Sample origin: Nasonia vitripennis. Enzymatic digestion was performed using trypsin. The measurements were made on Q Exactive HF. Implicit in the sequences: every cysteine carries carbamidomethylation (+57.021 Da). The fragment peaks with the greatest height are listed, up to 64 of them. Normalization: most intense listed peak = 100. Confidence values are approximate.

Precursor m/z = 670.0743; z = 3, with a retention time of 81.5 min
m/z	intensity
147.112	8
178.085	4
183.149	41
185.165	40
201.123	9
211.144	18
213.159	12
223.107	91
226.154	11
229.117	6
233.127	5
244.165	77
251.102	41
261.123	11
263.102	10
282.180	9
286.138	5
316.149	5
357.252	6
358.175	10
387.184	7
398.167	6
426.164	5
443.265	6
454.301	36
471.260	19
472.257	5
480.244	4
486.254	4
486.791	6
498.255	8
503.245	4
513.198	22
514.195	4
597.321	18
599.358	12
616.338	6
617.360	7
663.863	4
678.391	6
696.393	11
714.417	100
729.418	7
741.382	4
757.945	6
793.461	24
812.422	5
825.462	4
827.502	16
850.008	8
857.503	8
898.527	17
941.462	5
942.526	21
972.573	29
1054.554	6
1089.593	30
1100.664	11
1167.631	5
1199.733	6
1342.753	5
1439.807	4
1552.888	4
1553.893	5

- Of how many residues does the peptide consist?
  18 amino acid residues.

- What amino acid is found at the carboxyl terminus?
  That is lysine (K).

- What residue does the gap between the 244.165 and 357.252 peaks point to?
  The distance between the peaks is 113.087, which fits the residue mass of leucine or isoleucine (L/I), 113.084.

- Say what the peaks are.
  147.112 (y1); 244.165 (y2); 357.252 (y3); 972.573 (y8); 486.791 (y8^2); 1100.664 (y9); 1199.733 (y10); 714.417 (y12^2); 757.945 (y13^2); 793.461 (y14^2); 850.008 (y15^2); 898.527 (y16^2); 599.358 (y16^3); 213.159 (b2); 226.154 (y2-18); 857.503 (y7-18); 185.165 (a2); 282.180 (int. PIA); 316.149 (int. SEV); 387.184 (int. ASEV); 498.255 (int. PIASE); 597.321 (int. PIASEV); 729.418 (int. PYIEIL)

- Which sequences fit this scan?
  IVPIASEVVKPYIEILPK
ID confidence: confident
Other contenders: none
Likely co-fragmented peptide: VEGVVDEIILEASLAHGEK, 3+, precursor 670.03. Ions: 229.117 (b2); 286.138 (b3); 741.382 (y7); 812.422 (y8); 941.462 (y9); 1054.554 (y10); 1167.631 (y11)